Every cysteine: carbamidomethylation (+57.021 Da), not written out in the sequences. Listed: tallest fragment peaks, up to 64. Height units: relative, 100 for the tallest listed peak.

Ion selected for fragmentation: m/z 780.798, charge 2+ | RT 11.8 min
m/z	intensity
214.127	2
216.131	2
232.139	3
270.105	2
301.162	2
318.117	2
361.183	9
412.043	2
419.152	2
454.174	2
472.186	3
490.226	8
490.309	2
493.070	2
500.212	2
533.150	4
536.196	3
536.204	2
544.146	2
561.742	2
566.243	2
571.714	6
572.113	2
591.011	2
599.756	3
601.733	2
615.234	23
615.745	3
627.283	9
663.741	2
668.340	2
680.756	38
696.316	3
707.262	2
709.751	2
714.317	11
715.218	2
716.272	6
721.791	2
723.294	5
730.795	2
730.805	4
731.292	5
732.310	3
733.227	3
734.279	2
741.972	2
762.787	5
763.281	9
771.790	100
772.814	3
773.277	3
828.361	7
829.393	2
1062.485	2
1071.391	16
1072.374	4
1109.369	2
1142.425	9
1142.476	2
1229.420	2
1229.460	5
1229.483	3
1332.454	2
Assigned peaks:
  771.79 parent-H2O++
  680.76 y11++
  615.23 y10++
  1071.39 y8
  714.32 y6
  627.28 y5
  361.18 y3
  1142.43 y9
  490.23 y4
  828.36 y7
  716.27 y12++
  571.71 y9++
  1229.46 y10
  533.15 int. MSAY[+79.9663]
  536.20 y8++
  733.23 b6
  472.19 b5-H2O
  232.14 y2
  707.26 y12-H2O++
  715.22 b6-H2O
Candidate: EAMSAY[+79.9663]NSHEEGR
Conf.: 99%
PTMs: phosphorylation on Y6; Matched intensity: 70%; Cleavages seen: 11 of 12; Species: Homo sapiens; Stretches of unproven order: G12-R13

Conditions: Species of origin: Homo sapiens. Experimental condition: strain: HEK293T; material: cell lysate; extract: TiO2 phosphopeptide enrichment. Protein cleavage by trypsin.